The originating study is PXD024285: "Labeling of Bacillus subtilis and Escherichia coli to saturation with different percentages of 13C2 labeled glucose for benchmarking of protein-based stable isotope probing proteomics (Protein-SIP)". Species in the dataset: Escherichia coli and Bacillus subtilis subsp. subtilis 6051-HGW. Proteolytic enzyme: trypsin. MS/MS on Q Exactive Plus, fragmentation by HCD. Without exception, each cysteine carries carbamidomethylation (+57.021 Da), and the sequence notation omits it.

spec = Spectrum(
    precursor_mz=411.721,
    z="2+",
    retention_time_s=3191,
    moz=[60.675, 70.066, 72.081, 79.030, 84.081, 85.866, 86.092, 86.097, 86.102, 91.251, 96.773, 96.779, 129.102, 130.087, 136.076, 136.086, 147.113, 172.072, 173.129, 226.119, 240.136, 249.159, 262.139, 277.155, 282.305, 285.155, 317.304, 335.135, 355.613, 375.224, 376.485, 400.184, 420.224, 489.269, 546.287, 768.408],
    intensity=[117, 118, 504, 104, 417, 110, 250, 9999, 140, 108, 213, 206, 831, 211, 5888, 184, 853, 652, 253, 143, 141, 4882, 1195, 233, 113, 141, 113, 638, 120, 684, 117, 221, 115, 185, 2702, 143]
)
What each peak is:
| m/z | ion |
|---|---|
| 84.081 | immonium K-17 |
| 86.097 | immonium L/I |
| 129.102 | y1-18 |
| 130.087 | y1-17 |
| 136.076 | immonium Y |
| 147.113 | y1 |
| 172.072 | internal GN |
| 249.159 | a2 |
| 262.139 | y2 |
| 277.155 | b2 |
| 285.155 | internal GNL |
| 335.135 | internal YGN |
| 375.224 | y3 |
| 400.184 | internal GNLD |
| 489.269 | y4 |
| 546.287 | y5 |
Call: LYGNLDK
Probability correct: 0.99
Modifications: none | Formula: C37H59N9O12 | Monoisotopic mass: 821.4283 Da | Matched intensity: 90% | Protein match: Ferrienterobactin receptor (fepA, P05825) | Species: Escherichia coli